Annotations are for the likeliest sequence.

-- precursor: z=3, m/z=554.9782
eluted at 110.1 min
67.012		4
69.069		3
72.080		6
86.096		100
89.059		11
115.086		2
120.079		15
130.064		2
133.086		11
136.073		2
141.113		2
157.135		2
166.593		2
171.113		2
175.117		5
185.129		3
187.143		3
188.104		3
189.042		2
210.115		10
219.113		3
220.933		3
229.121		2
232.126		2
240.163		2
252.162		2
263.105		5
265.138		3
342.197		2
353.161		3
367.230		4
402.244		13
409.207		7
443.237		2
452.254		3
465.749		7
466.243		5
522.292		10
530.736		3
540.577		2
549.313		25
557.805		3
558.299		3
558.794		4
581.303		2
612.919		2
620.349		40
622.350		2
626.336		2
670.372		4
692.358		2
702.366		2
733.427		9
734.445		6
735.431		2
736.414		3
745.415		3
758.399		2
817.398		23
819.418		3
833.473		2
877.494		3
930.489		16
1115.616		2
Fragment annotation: imm(L/I) at 86.096; y_5 at 620.349; y_4 at 549.313; b_7 at 817.398; b_8 at 930.489; imm(F) at 120.079; y_3 at 402.244; b_9^2 at 522.292; y_6 at 733.427; b_7^2 at 409.207; b_8^2 at 465.749; imm(V) at 72.080; y_1 at 175.117; int LA at 185.129; int AF at 219.113; b_10^2 at 557.805; int IG at 171.113; b_6 at 702.366
Shortlist:
- RPIGMFDILAFVQR: 99%
PTMs: none; Chemical formula: C77H123N21O18S; Calculated mass: 1661.9076 Da; Mass error: +3.1 ppm; Protein match: Small ribosomal subunit protein eS4 (rps4E, I3R7P7); Position in protein: 77-90; Species: Haloferax mediterranei; Observed mass: 1661.913 Da; Order not shown by the fragments: R1-F6, V12-Q13

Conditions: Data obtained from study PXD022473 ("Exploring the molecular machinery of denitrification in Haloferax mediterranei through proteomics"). organism=Haloferax mediterranei ATCC 33500. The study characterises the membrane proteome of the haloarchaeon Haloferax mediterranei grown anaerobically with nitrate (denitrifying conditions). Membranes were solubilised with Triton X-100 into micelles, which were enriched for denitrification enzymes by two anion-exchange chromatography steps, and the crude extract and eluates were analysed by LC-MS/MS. The sample: strain: R-4 (ATCC 33500); material: membrane fraction (detergent micelles); genotype: wild type; treatment: anaerobic with 50 mM nitrate (denitrifying); time: 6 days anaerobic incubation; medium: 20% salt water with 0.5% yeast extract; extract: Triton X-100 solubilised membrane proteins; method: reversed-phase peptide LC, positive ESI QTOF, Auto MS/MS. Digestion enzyme: trypsin. Fragment ions were generated by CID.